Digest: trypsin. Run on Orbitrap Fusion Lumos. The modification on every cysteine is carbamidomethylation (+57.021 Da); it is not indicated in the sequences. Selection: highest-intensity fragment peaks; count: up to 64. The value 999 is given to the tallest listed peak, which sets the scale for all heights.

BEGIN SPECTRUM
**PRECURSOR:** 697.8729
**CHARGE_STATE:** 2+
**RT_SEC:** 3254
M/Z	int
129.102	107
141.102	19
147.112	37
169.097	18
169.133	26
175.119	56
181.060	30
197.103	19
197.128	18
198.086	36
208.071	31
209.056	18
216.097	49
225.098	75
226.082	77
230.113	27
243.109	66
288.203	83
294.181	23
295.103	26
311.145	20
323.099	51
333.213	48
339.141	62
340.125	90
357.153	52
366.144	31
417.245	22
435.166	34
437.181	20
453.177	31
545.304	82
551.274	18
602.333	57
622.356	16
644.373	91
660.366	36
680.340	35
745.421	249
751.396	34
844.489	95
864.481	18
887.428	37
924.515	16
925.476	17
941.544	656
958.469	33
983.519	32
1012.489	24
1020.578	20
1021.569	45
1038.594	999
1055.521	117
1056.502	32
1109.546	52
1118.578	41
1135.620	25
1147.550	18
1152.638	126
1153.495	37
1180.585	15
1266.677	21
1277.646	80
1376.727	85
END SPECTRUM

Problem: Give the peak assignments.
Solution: 175.119: y1 +R, 288.203: y2 +I, 417.245: y3 +E, 545.304: y4 +Q, 644.373: y5 +V, 745.421: y6 +T, 844.489: y7 +V, 941.544: y8 +P, 1038.594: y9 +P, 1152.638: y10 +N, 1266.677: y11 +N, 243.109: b2 +QN, 357.153: b3 +N, 924.515: y8-NH3, 1020.578: y9-H2O, 1021.569: y9-NH3, 1135.620: y10-NH3, 225.098: b2-H2O, 226.082: b2-NH3, 339.141: b3-H2O, 340.125: b3-NH3, 437.181: b4-NH3, 169.133: internal-PV-CO, 197.128: internal-PV

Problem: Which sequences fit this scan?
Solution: QNNPPVTVQEIR
Assignment confidence: very strong
Lower-ranked matches: nothing close
Apparently also in the isolation window: SQAPSSDTQLSFK/2 at m/z 698.34, with 147.112: y1, 216.097: b2, 294.181: y2, 622.356: y5, 1012.489: y9, 1109.546: y10, 1180.585: y11